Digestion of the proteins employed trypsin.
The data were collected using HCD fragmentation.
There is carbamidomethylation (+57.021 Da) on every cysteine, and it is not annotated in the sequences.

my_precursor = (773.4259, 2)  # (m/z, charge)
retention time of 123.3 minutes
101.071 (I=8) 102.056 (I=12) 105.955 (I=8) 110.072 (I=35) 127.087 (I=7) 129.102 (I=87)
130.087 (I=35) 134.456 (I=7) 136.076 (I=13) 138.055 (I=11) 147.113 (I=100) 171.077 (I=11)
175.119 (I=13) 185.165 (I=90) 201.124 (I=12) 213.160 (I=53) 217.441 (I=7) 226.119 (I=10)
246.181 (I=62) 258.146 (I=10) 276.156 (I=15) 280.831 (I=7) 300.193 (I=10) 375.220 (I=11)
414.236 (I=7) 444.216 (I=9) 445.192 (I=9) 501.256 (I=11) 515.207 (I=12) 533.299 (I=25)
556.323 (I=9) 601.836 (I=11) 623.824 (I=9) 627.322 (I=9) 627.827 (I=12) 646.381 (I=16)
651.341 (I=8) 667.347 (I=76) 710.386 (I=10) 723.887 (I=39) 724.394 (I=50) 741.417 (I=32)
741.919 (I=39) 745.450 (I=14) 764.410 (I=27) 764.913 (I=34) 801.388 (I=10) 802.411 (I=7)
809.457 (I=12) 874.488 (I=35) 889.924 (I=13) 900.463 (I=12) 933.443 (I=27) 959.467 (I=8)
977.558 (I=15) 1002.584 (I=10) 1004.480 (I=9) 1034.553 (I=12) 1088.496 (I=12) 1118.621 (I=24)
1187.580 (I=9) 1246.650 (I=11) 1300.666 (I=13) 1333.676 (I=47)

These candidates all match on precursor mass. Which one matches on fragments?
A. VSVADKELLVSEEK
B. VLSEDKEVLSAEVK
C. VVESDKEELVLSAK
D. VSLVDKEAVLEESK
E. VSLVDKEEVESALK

It is B, VLSEDKEVLSAEVK.

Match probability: 99%
Peak assignments: 102.056 E immonium, 129.102 y(1)-H2O+, 130.087 y(1)-NH3+, 147.113 y(1)+, 185.165 a(2)+, 201.124 internal LS, 213.160 b(2)+, 246.181 y(2)+, 258.146 internal KE, 300.193 b(3)+, 375.220 y(3)+, 445.192 internal LSED, 533.299 y(5)+, 623.824 y(11)++, 646.381 y(6)+, 667.347 y(12)++, 723.887 y(13)++, 724.394 y(13)++ isotope, 745.450 y(7)+, 764.410 p-H2O++, 764.913 p-NH3++, 801.388 b(7)+, 874.488 y(8)+, 900.463 b(8)+, 1002.584 y(9)+, 1246.650 y(11)+, 1300.666 b(12)+, 1333.676 y(12)+